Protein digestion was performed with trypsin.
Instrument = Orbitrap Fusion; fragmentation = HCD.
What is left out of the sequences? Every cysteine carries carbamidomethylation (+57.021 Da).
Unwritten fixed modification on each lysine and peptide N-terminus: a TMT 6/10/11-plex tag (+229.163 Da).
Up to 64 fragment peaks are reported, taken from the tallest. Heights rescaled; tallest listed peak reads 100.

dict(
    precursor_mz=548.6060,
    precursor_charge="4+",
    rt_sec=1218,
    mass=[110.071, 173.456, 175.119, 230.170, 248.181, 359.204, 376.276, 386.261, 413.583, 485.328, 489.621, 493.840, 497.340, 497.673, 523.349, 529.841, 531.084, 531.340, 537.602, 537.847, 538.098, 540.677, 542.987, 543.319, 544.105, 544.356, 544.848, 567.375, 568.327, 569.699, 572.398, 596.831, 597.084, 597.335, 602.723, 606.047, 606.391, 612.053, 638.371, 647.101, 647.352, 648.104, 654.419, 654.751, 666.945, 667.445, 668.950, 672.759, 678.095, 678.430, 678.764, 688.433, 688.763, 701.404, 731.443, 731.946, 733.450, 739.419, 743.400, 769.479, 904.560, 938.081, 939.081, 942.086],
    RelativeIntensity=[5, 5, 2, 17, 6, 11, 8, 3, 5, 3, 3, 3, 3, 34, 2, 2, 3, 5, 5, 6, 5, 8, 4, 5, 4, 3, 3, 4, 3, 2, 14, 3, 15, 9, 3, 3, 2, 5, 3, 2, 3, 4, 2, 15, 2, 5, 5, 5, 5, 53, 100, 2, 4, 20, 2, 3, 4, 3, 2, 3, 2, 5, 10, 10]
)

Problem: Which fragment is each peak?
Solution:
mz,ion
376.276,y1+
572.398,y3+
493.840,y5++
567.375,y6++
497.673,y7+++
569.699,y9+++
602.723,y10+++
386.261,b2+
485.328,b3+
701.404,b5+
529.841,b6++
540.677,b9+++
606.047,b11+++
544.105,p-H2O++++
544.356,p-NH3++++
230.170,tag ion

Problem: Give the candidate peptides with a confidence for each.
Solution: GVVTDKFGKPVK
Certainty: 0.99